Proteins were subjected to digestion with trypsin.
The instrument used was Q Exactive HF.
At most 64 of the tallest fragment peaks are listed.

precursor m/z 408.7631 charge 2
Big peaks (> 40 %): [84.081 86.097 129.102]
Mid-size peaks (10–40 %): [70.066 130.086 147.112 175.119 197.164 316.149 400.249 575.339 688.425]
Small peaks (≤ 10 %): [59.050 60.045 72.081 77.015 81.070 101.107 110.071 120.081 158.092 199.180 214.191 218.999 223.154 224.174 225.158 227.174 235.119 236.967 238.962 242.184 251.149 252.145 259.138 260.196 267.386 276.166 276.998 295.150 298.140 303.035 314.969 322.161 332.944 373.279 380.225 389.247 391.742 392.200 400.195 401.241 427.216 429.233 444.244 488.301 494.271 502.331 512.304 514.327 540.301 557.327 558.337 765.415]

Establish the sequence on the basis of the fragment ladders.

The precursor, m/z 408.7631 with charge state 2+, has neutral mass 815.512 Da.

y ladder from the C-terminus, baseline water + proton = 19.018:
y1 147.112: +128.094 = K
y2 260.196: +113.084 = L/I
y3 373.279: +113.083 = L/I
y4 488.301: +115.022 = D
y5 575.339: +87.038 = S
y6 688.425: +113.086 = L/I
Final y -> MH+: 128.09 = K

Reading from the N-terminal end, the b series starts at a proton (1.007):
b2 242.184: +241.177 = a gap, perhaps K + L/I
b4 444.244: +202.060 = a gap, perhaps A + M, or D + S
b5 557.327: +113.083 = L/I
Taking water and the last b ion from MH+ leaves 241.18 = a gap, perhaps K + L/I

The assignment is KLSDLLK, and calculation gives its mass as 815.512 Da. The steps do not tell L from I, so the letters chosen there are not shown by the ladders.

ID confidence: very strong, 99%
Peak labels: 147.112 y1; 260.196 y2; 373.279 y3; 488.301 y4; 575.339 y5; 688.425 y6; 242.184 b2; 444.244 b4; 557.327 b5; 129.102 y1-18; 130.086 y1-17; 224.174 b2-18; 225.158 b2-17; 427.216 b4-17; 540.301 b5-17; 101.107 a1; 214.191 a2; 400.249 p-17^2; 298.140 int LSD-18; 316.149 int LSD; 429.233 int LSDL; 60.045 imm S; 84.081 imm K-17; 86.097 imm L/I